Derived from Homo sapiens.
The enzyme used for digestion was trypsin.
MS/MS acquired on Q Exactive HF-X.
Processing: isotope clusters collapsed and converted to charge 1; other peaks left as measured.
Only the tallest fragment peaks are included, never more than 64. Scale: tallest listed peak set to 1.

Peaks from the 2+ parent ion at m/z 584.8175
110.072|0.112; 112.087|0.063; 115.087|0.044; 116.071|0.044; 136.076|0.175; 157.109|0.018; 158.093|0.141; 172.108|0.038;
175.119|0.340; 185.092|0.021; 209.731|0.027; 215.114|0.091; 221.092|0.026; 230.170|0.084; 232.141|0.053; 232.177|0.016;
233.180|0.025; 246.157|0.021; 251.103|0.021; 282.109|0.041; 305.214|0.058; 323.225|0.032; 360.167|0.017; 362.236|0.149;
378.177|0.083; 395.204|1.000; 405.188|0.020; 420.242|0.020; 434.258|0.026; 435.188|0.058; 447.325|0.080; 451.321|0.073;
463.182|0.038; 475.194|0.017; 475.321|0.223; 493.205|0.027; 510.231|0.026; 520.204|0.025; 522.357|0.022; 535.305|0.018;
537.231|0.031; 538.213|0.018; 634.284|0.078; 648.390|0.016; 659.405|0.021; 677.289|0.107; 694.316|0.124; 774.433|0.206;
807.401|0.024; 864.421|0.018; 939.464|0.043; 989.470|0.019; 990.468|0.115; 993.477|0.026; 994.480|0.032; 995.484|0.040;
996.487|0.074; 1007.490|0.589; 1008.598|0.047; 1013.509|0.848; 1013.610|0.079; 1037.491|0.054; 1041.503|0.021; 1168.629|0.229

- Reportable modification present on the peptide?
  Yes. On the peptide: a TMTpro tag on the N-terminus.

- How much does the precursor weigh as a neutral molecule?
  Take the m/z, subtract 1.00728, multiply what remains by 2, and you get 1167.620 Da.

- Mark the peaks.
  * 175.12 = y1 +R
* 232.14 = y2 +G
* 395.20 = y3 +Y
* 510.23 = y4 +D
* 694.32 = y6 +PS
* 807.40 = y7 +L
* 362.24 = b1 +(+304.21)-G
* 475.32 = b2 +L
* 659.41 = b4 +PS
* 774.43 = b5 +D
* 157.11 = y1-H2O
* 158.09 = y1-NH3
* 215.11 = y2-NH3
* 378.18 = y3-NH3
* 493.21 = y4-NH3
* 677.29 = y6-NH3
* 447.33 = a2
* 1168.63 = p
* 185.09 = PS internal
* 221.09 = YG internal
* 463.18 = PSDY internal
* 520.20 = PSDYG internal
* 112.09 = imm R-NH3
* 136.08 = imm Y
* 305.21 = cleaved tag

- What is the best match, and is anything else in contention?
  #1 (+304.21)-GLPSDYGR (high, 99%)

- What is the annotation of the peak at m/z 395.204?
  Assignment for m/z 395.204: y3, i.e. the last 3 residues (YGR), charge 1+.

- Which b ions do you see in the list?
  b1, b2, b4 and b5.

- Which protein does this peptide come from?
  Phosphatidylinositol 3,4,5-trisphosphate 5-phosphatase 2 (INPPL1, O15357), residues 1157 to 1164.